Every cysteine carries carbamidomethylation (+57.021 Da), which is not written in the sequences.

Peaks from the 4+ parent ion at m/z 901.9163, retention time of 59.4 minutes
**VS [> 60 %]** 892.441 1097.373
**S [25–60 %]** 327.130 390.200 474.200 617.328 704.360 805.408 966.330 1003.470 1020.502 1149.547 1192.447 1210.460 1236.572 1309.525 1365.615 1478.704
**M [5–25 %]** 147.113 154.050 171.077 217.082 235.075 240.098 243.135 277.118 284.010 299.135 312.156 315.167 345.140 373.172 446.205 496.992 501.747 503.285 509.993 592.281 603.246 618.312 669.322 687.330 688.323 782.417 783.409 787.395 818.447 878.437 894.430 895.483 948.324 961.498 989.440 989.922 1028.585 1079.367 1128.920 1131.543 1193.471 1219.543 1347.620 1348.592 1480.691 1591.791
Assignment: EGSAFEDDDMLVSTTTSNLLLESEQSTSNLNEK
Confidence: near certain
Modified residues: none; Error: +2.9 ppm; Explained intensity: 75%; Protein match: Double-strand-break repair protein rad21 homolog (RAD21, O60216); Residues: 173-205; Species: Homo sapiens; Stretches of unproven order: E1-A4, F5-D9, S13-L19, N31-E32
Ion assignments:
y1: 147.113
int. ES: 217.082
int. LE: 243.135
int. FE: 277.118
int. SNL: 315.167
b4-H2O: 327.130
b4: 345.140
y3-NH3: 373.172
y3: 390.200
b5-H2O: 474.200
y9-H2O++: 501.747
y4: 503.285
b6-H2O: 603.246
y5: 617.328
y6-NH3: 687.330
y6: 704.360
y7-H2O: 787.395
y7: 805.408
y8: 892.441
b9-H2O: 948.324
b9: 966.330
y9-NH3: 1003.470
y9: 1020.502
b10-H2O: 1079.367
b10: 1097.373
y10-H2O: 1131.543
y10: 1149.547
b11-H2O: 1192.447
b11: 1210.460
y11-NH3: 1219.543
y11: 1236.572
b12: 1309.525
y12-H2O: 1347.620
y12-NH3: 1348.592
y12: 1365.615
y13: 1478.704
y14: 1591.791

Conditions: Species: Homo sapiens. The digesting enzyme was trypsin. Fragmentation | HCD.